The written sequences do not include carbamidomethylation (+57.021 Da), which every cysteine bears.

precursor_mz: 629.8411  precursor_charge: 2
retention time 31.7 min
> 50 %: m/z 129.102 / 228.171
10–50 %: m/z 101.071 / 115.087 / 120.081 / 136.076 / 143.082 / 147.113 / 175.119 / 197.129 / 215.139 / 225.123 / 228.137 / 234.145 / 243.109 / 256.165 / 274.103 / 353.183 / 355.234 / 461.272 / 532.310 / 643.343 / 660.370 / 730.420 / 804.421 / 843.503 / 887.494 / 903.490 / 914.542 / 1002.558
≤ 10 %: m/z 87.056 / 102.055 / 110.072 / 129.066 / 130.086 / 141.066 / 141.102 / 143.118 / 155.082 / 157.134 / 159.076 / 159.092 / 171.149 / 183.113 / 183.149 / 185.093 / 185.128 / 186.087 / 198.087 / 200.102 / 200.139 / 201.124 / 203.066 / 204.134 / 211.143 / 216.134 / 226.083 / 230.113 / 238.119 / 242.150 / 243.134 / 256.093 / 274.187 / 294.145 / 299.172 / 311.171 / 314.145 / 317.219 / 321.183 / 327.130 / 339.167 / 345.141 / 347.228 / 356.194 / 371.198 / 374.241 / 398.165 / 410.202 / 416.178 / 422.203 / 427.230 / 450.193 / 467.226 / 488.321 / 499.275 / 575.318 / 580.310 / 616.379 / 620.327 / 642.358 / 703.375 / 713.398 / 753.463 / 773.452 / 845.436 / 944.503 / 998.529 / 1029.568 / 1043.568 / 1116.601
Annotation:
| m/z | ion |
|---|---|
| 87.06 | Imm-N |
| 101.07 | Imm-Q |
| 115.09 | a2 |
| 143.08 | b2 |
| 175.12 | y1 |
| 230.11 | b3 |
| 274.19 | y2 |
| 327.13 | b4-18 |
| 345.14 | b4 |
| 398.17 | b5-18 |
| 416.18 | b5 |
| 488.32 | y4 |
| 616.38 | y5 |
| 713.40 | y6-17 |
| 730.42 | y6 |
| 843.50 | y7 |
| 914.54 | y8 |
| 1029.57 | y9 |
| 1116.60 | y10 |
Likeliest peptide: AASDAINQTIVR (prob. 0.99)
Molecular formula: C52H91N17O19
Intensity explained: 22%
Bonds covered: 9 of 11
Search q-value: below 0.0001
Measured neutral mass: 1257.668 Da

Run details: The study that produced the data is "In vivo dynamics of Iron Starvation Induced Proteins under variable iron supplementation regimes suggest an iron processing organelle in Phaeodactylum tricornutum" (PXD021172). Species sampled: Phaeodactylum tricornutum. The sample: material: cells. Peptides were produced with trypsin as the protease. Spectra were acquired on Q Exactive Plus.